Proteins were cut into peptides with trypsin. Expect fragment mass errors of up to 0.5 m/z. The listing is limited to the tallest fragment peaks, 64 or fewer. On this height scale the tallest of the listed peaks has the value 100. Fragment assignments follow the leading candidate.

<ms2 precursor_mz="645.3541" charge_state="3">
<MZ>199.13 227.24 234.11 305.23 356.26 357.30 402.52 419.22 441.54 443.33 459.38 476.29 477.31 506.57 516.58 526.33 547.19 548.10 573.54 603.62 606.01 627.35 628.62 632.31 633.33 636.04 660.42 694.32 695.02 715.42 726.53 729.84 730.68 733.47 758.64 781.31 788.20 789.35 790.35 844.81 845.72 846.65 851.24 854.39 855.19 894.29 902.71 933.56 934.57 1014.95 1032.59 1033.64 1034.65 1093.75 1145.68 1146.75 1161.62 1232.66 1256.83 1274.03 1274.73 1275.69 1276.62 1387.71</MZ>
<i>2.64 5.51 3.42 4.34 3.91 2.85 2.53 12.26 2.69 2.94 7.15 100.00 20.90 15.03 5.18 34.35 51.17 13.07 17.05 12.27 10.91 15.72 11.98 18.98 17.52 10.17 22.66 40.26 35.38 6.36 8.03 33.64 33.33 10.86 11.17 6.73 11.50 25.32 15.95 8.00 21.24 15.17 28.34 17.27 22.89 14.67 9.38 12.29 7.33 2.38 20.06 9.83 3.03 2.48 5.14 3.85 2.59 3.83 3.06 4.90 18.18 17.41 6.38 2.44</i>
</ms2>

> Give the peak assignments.
476.29 (b4), 547.19 (y4), 694.32 (b13 2+), 729.84 (y13 2+), 477.31 (b4 iso1), 1032.59 (y9), 548.10 (y4 iso1), 933.56 (y8), 628.62 (b12-H2O 2+), 1033.64 (y9 iso1), 934.57 (y8 iso1), 1232.66 (y11), 1161.62 (y10), 1387.71 (b13)

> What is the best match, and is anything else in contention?
#1 NVDFLIAEVSKGNPFRK: near certain

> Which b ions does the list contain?
b4 and b13.

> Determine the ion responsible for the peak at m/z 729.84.
m/z 729.84: y13 2+, the last 13 residues (LIAEVSKGNPFRK), charge 2+.

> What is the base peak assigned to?
That's b4 at m/z 476.29, in other words the first 4 residues (NVDF), charge 1+.